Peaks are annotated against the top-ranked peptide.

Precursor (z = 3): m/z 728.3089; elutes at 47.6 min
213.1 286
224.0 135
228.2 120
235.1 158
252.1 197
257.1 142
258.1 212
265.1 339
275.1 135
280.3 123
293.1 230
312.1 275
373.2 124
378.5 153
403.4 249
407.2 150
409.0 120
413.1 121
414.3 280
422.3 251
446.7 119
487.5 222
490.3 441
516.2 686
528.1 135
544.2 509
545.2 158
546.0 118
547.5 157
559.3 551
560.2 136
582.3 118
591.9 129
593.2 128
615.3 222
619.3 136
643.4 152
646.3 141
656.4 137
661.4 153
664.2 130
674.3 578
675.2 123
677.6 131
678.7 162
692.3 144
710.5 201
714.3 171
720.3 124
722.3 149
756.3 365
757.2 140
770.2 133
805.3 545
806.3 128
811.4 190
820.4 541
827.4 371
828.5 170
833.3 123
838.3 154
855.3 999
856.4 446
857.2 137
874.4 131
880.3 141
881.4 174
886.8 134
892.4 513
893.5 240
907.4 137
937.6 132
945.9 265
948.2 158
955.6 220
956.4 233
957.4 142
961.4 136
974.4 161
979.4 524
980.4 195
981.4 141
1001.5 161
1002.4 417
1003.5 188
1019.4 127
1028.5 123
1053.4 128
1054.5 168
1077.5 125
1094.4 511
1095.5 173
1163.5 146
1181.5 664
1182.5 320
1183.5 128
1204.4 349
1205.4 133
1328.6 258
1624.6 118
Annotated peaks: {"y2": 275.1, "y3": 422.3, "y4": 559.3, "y4++": 280.3, "y5": 674.3, "y6": 805.3, "y6++": 403.4, "y7": 892.4, "y7++": 446.7, "y8": 979.4, "y8++": 490.3, "y9": 1094.4, "y10": 1181.5, "y11": 1328.6, "y12++": 714.3, "y14++": 820.4, "b2": 293.1, "b3": 407.2, "b4": 544.2, "b6": 756.3, "b7": 855.3, "b8": 1002.4, "b10": 1204.4, "b11++": 646.3, "b14": 1624.6, "b15++": 881.4, "b17++": 1019.4, "y2-H2O": 257.1, "y7-H2O": 874.4, "y8-H2O": 961.4, "y9-NH3": 1077.5, "y10-H2O": 1163.5, "b7-NH3": 838.3, "a2": 265.1, "a4": 516.2, "a7": 827.4, "a8": 974.4, "y16++ or b16-H2O++": 945.9, "y4 M+1": 560.2, "y5 M+1": 675.2, "b6 M+1": 757.2, "y6 M+1": 806.3, "b7 M+1": 856.4, "y7 M+1": 893.5, "y8 M+1": 980.4, "b8 M+1": 1003.5, "y9 M+1": 1095.5, "y10 M+1": 1182.5, "b10 M+1": 1205.4}
Sequence: YENHPDVFSDSSMDHFQK (prob. 0.99)
PTMs: none; Elemental formula: C95H131N25O33S; Calculated monoisotopic mass: 2181.9062 Da; Precursor error: -0.6 ppm; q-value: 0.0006; Source protein: Myozenin-1 (MYOZ1, Q9NP98); Organism: Homo sapiens; Specificity: one end was not made by the enzyme; Residues whose order the peaks leave open: Y1-E2, P5-D6

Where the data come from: The sample was obtained from Homo sapiens. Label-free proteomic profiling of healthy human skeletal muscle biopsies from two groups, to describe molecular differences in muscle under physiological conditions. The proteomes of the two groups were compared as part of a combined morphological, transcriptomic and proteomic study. The sample: material: skeletal muscle biopsy; clinical group: healthy (no neuromuscular disorder); extract: whole tissue protein lysate, tryptic digest. Proteolysis: trypsin. The mass spectrometer used was Orbitrap Fusion Lumos, with HCD as the fragmentation method. MS2 resolution: low (0.5 m/z tolerance).